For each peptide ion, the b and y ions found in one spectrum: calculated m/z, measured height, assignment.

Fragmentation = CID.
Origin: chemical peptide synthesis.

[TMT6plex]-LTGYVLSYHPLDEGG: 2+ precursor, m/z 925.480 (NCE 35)
* 343.254 -> 70 [b1];
* 444.302 -> 20 [b2];
* 487.714 -> 20 [y9++];
* 490.214 -> 40 [y5];
* 501.323 -> 60 [b3];
* 544.256 -> 30 [y10++];
* 587.267 -> 400 [y6];
* 593.791 -> 20 [y11++];
* 632.350 -> 190 [b9++];
* 664.387 -> 90 [b4];
* 675.322 -> 40 [y12++];
* 680.877 -> 100 [b10++];
* 703.833 -> 60 [y13++];
* 724.326 -> 150 [y7];
* 737.419 -> 210 [b11++];
* 754.357 -> 20 [y14++];
* 763.455 -> 160 [b5];
* 794.932 -> 530 [b12++];
* 859.454 -> 560 [b13++];
* 876.539 -> 310 [b6];
* 887.389 -> 1000 [y8];
* 963.571 -> 80 [b7];
* 974.421 -> 70 [y9];
* 1087.505 -> 40 [y10];
* 1126.635 -> 160 [b8];
* 1186.574 -> 30 [y11];
* 1263.693 -> 550 [b9];
* 1349.637 -> 10 [y12];
* 1406.659 -> 20 [y13];
* 1473.830 -> 20 [b11];
* 1507.706 -> 50 [y14]

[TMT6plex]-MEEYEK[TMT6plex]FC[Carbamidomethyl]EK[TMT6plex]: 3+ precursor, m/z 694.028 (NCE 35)
* 333.178 -> 94 [y3++];
* 361.211 -> 188 [b1];
* 376.276 -> 552 [y1];
* 490.253 -> 365 [b2];
* 505.318 -> 219 [y2];
* 585.341 -> 1000 [y5++];
* 619.296 -> 427 [b3];
* 634.833 -> 500 [b6++];
* 649.863 -> 219 [y6++];
* 665.349 -> 458 [y3];
* 708.368 -> 250 [b7++];
* 731.394 -> 740 [y7++];
* 782.359 -> 177 [b4];
* 788.383 -> 240 [b8++];
* 795.916 -> 667 [y8++];
* 812.417 -> 438 [y4];
* 852.904 -> 594 [b9++];
* 860.437 -> 740 [y9++];
* 911.402 -> 542 [b5];
* 1169.675 -> 31 [y5];
* 1268.660 -> 42 [b6];
* 1298.718 -> 10 [y6];
* 1415.728 -> 42 [b7];
* 1575.759 -> 21 [b8];
* 1704.801 -> 10 [b9]

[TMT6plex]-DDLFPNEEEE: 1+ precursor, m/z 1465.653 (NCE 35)
* 460.224 -> 340 [b2];
* 573.308 -> 330 [b3];
* 720.377 -> 1000 [b4];
* 746.284 -> 140 [y6];
* 817.429 -> 30 [b5];
* 893.352 -> 70 [y7];
* 931.472 -> 100 [b6];
* 1006.436 -> 20 [y8];
* 1060.515 -> 260 [b7];
* 1121.463 -> 10 [y9];
* 1189.557 -> 310 [b8];
* 1318.600 -> 400 [b9]

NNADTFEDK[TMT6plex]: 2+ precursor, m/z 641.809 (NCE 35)
* 229.093 -> 160 [b2];
* 300.130 -> 200 [b3];
* 376.276 -> 290 [y1];
* 384.210 -> 10 [y4++];
* 415.157 -> 160 [b4];
* 434.734 -> 10 [y5++];
* 491.303 -> 530 [y2];
* 492.248 -> 120 [y6++];
* 516.205 -> 240 [b5];
* 527.766 -> 60 [y7++];
* 584.788 -> 90 [y8++];
* 620.345 -> 1000 [y3];
* 663.273 -> 170 [b6];
* 767.414 -> 650 [y4];
* 792.316 -> 140 [b7];
* 868.461 -> 420 [y5];
* 907.343 -> 120 [b8];
* 983.488 -> 510 [y6];
* 1054.525 -> 270 [y7]

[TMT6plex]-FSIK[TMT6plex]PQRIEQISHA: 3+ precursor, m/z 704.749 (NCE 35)
* 227.114 -> 86 [y2];
* 314.146 -> 103 [y3];
* 377.239 -> 34 [b1];
* 464.271 -> 34 [b2];
* 467.810 -> 121 [b4++];
* 555.289 -> 52 [y5];
* 577.355 -> 34 [b3];
* 580.366 -> 34 [b6++];
* 589.817 -> 34 [y10++];
* 658.416 -> 155 [b7++];
* 684.331 -> 207 [y6];
* 714.958 -> 17 [b8++];
* 768.446 -> 34 [y11++];
* 779.479 -> 241 [b9++];
* 797.415 -> 17 [y7];
* 824.988 -> 34 [y12++];
* 843.509 -> 379 [b10++];
* 868.504 -> 121 [y13++];
* 900.051 -> 845 [b11++];
* 934.613 -> 1000 [b4];
* 943.567 -> 896 [b12++];
* 953.516 -> 17 [y8];
* 1178.628 -> 69 [y10]

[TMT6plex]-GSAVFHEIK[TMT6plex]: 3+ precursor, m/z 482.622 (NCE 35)
* 376.276 -> 460 [y1];
* 378.234 -> 360 [y4++];
* 414.732 -> 710 [b6++];
* 445.261 -> 70 [b3];
* 451.768 -> 70 [y5++];
* 489.360 -> 690 [y2];
* 535.795 -> 200 [b8++];
* 536.821 -> 30 [y7++];
* 544.329 -> 410 [b4];
* 618.402 -> 780 [y3];
* 691.398 -> 1000 [b5];
* 755.461 -> 80 [y4];
* 828.457 -> 20 [b6]